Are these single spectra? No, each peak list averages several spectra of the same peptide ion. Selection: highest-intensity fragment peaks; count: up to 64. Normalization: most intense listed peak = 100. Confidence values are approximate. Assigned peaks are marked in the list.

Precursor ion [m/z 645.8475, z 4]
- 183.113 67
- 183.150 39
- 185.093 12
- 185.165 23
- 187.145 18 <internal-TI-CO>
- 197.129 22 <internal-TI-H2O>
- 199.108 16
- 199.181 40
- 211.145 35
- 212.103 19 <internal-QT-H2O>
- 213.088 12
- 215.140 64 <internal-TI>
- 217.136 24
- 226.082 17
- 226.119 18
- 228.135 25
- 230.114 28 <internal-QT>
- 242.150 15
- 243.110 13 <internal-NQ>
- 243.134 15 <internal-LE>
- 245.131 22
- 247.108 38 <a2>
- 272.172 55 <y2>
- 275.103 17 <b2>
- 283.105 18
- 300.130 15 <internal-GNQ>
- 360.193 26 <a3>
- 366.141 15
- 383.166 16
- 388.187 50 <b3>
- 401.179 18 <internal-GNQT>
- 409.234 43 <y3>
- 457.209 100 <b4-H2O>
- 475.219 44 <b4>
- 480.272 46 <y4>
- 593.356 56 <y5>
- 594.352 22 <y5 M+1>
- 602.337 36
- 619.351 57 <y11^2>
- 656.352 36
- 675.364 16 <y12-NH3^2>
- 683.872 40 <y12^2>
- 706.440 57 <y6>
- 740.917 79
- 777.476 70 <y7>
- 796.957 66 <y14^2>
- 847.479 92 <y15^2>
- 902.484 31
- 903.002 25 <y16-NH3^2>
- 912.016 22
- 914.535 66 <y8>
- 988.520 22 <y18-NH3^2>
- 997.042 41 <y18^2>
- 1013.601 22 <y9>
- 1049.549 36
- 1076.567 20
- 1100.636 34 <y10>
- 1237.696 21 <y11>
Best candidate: Q(-17.03)YLSIGNQTILEHSVHALLAHPR - 99%
Modifications: cyclisation to pyroglutamate on Q1 | Formula: C116H182N34O33 | Theoretical neutral mass: 2579.3609 Da | Explained intensity: 66% | Bond coverage: 17 of 22 | From protein: 2-C-methyl-D-erythritol 4-phosphate cytidylyltransferase (ispD, Q46893) | Position in protein: 28-50 | Protein's organism: Escherichia coli | Order not fixed by the main ion series: Q1-Y2, G6-Q8, P22-R23

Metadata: The analysed material came from Escherichia coli. The method of fragmentation was HCD.